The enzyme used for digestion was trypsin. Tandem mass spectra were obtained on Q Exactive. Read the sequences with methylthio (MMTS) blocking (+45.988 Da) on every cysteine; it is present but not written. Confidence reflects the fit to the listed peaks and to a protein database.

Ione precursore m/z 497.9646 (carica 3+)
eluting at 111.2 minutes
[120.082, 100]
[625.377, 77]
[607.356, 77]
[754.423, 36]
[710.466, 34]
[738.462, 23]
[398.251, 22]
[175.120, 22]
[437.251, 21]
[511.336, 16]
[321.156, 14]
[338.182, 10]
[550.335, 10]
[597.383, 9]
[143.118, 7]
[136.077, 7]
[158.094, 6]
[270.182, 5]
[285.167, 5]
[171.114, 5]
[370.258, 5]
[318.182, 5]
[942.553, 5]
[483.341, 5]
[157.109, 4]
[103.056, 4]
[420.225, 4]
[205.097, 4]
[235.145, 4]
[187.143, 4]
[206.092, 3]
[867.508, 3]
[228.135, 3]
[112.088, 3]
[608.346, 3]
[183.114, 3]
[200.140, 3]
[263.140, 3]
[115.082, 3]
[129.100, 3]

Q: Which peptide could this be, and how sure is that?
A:
1. RQLLNIFGIVYR (prob. 99%)

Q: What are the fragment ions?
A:
* 112.088 = immonium R-NH3
* 120.082 = immonium F
* 136.077 = immonium Y
* 143.118 = internal GI-CO
* 157.109 = y1-H2O
* 158.094 = y1-NH3
* 171.114 = internal GI
* 175.120 = y1
* 200.140 = internal LN-CO
* 205.097 = internal FG
* 228.135 = internal LN
* 235.145 = internal VY-CO
* 263.140 = internal VY
* 270.182 = internal GIV
* 285.167 = b2
* 318.182 = internal IFG
* 321.156 = y2-NH3
* 338.182 = y2
* 370.258 = a3
* 398.251 = b3
* 420.225 = y3-NH3
* 437.251 = y3
* 483.341 = a4
* 511.336 = b4
* 550.335 = y4
* 597.383 = a5
* 607.356 = y5
* 608.346 = b5-NH3
* 625.377 = b5
* 710.466 = a6
* 738.462 = b6
* 754.423 = y6
* 867.508 = y7
* 942.553 = b8

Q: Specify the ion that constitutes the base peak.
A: The ion immonium F accounts for m/z 120.082: the immonium ion of phenylalanine.